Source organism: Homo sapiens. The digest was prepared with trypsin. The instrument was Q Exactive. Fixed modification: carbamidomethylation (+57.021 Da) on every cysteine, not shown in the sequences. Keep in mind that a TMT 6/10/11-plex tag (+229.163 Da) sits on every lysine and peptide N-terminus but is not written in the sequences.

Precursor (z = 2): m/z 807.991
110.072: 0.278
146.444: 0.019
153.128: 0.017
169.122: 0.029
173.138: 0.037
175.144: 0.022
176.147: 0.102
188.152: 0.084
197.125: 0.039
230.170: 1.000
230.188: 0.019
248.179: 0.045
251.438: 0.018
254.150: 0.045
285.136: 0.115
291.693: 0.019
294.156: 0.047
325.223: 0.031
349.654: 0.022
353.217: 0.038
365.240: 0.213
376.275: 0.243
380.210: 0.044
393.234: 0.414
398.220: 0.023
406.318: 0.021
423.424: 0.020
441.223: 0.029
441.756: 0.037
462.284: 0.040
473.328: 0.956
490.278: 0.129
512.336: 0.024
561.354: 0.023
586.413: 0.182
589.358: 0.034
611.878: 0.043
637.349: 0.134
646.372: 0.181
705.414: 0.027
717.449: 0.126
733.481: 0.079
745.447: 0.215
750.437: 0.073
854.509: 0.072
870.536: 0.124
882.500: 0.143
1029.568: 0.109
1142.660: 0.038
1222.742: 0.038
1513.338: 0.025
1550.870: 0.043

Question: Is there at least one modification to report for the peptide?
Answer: No, none to report.

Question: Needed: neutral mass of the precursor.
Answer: 1613.967 Da, the result of (m/z minus 1.00728) times 2.

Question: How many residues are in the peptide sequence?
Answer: It contains 10 residues.

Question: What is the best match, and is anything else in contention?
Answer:
1. YPVGVHFLPK: 0.99

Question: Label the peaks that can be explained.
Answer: 376.275 -> y1+, 473.328 -> y2+, 586.413 -> y3+, 733.481 -> y4+, 870.536 -> y5+, 1222.742 -> y9+, 611.878 -> y9++, 393.234 -> b1+, 490.278 -> b2+, 589.358 -> b3+, 646.372 -> b4+, 745.447 -> b5+, 882.500 -> b6+, 441.756 -> b6++, 1029.568 -> b7+, 1142.660 -> b8+, 365.240 -> a1+, 462.284 -> a2+, 561.354 -> a3+, 717.449 -> a5+, 854.509 -> a6+, 254.150 -> internal-PVG, 285.136 -> internal-HF, 294.156 -> internal-GVH, 353.217 -> internal-PVGV, 398.220 -> internal-HFL, 441.223 -> internal-GVHF, 637.349 -> internal-PVGVHF, 110.072 -> imm. H, 230.170 -> intact tag

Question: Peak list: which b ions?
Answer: b1, b2, b3, b4, b5, b6, b7 and b8.

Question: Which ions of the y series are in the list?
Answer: y1, y2, y3, y4, y5 and y9.

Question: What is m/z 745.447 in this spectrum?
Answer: For m/z 745.447, the assignment is b5+: the first 5 residues (YPVGV), charge 1+.